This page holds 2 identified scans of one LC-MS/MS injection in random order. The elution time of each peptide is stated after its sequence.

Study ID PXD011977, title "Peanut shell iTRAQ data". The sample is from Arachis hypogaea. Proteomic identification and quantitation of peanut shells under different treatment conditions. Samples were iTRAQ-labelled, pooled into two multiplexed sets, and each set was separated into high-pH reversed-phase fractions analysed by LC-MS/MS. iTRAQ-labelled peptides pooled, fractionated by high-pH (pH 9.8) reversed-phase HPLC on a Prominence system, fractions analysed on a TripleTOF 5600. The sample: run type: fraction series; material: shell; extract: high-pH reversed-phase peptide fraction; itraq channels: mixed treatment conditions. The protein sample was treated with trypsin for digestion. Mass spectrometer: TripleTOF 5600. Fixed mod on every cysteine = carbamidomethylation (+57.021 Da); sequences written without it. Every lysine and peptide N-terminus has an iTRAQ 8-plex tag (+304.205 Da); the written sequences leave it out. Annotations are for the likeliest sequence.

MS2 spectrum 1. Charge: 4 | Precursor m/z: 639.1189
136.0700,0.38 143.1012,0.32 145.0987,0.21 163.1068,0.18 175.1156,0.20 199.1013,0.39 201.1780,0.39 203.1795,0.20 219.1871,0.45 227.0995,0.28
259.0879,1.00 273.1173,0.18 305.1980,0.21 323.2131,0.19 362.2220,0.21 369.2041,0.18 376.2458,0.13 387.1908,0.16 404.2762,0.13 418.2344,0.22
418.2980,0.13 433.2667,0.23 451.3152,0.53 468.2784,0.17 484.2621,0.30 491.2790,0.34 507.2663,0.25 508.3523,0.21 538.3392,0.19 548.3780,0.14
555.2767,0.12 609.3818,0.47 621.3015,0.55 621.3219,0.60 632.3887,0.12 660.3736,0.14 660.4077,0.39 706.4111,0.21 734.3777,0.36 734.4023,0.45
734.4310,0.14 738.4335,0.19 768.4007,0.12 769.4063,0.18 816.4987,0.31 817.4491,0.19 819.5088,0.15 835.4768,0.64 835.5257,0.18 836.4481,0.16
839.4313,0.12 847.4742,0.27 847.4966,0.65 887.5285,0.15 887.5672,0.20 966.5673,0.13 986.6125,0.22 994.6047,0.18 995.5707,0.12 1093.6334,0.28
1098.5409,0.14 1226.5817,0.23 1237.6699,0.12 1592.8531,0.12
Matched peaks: y1+ 451.32; y3+ 609.38; y3++ 305.20; y4+ 738.43; y5+ 835.48; b2+ 507.27; b3+ 621.32; b4+ 734.40; b5+ 847.47; b7+ 1093.63; b9+ 1237.67
Best hit: SN(+0.98)NLLFVSGVLGLVPETGK
Reliability: 0.85
Lower-ranked matches: SNN(+0.98)LLFVSGVLGLVPETGK, 0.10
Eluted at 56.0 min

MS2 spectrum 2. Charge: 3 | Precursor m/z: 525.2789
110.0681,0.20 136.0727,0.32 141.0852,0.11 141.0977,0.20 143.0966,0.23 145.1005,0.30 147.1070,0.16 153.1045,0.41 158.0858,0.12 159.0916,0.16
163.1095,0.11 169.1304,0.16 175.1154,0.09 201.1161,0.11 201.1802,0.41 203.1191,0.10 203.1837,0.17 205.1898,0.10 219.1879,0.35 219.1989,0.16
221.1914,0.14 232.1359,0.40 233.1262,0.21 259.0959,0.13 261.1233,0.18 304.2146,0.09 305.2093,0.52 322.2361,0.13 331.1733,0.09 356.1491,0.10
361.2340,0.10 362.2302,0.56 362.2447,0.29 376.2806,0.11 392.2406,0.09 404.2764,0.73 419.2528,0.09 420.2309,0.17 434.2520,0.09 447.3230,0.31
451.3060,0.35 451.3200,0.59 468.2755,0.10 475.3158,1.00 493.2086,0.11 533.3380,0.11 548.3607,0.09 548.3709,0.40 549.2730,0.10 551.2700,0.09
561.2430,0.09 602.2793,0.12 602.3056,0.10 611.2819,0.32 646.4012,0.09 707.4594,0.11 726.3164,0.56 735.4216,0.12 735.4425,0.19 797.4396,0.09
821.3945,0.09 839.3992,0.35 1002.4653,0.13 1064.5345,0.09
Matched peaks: y2+ 232.14; y5+ 611.28; y6+ 726.32; y7+ 839.40; y8+ 1002.47; b1+ 362.23; b2+ 475.32; b4+ 735.44; y4-NH3+ 493.21; y7-H2O+ 821.39; a2+ 447.32
Best hit: GIPYLN(+0.98)TYDGR
Reliability: 0.98
Eluted at 24.9 min